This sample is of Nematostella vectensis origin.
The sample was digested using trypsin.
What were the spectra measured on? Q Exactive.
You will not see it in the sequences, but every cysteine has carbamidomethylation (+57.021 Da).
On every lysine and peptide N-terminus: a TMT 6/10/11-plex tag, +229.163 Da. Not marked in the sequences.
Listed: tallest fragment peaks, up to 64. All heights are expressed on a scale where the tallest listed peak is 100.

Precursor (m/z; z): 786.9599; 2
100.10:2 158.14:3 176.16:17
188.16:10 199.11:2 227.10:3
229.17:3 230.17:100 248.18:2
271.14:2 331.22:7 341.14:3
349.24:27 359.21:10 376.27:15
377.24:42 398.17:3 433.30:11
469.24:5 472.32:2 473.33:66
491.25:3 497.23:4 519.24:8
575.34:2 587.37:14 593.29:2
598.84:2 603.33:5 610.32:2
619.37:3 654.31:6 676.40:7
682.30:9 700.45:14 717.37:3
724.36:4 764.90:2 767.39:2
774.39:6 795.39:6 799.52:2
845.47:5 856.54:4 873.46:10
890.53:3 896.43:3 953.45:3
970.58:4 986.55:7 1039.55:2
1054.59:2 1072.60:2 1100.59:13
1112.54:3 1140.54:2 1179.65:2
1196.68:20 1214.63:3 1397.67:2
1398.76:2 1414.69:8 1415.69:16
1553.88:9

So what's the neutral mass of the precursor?
M = (m/z − 1.00728) × 2 = 1571.905 Da.

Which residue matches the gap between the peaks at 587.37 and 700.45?
gap=113.08; residue=leucine or isoleucine (L/I); residue mass=113.08

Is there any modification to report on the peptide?
Modifications to report: none.

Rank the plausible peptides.
FPENGVLNPK
Certainty: 0.99

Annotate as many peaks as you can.
m/z 376.27: y1
m/z 473.33: y2
m/z 587.37: y3
m/z 700.45: y4
m/z 799.52: y5
m/z 856.54: y6
m/z 970.58: y7
m/z 1196.68: y9
m/z 598.84: y9++
m/z 377.24: b1
m/z 603.33: b3
m/z 717.37: b4
m/z 774.39: b5
m/z 873.46: b6
m/z 986.55: b7
m/z 1100.59: b8
m/z 349.24: a1
m/z 575.34: a3
m/z 845.47: a6
m/z 1072.60: a8
m/z 199.11: int PE-CO
m/z 227.10: int PE
m/z 271.14: int NGV
m/z 341.14: int PEN
m/z 398.17: int PENG
m/z 497.23: int PENGV
m/z 610.32: int PENGVL
m/z 230.17: tag ion

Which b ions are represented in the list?
b1, b3, b4, b5, b6, b7 and b8.

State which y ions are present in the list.
y1, y2, y3, y4, y5, y6, y7 and y9.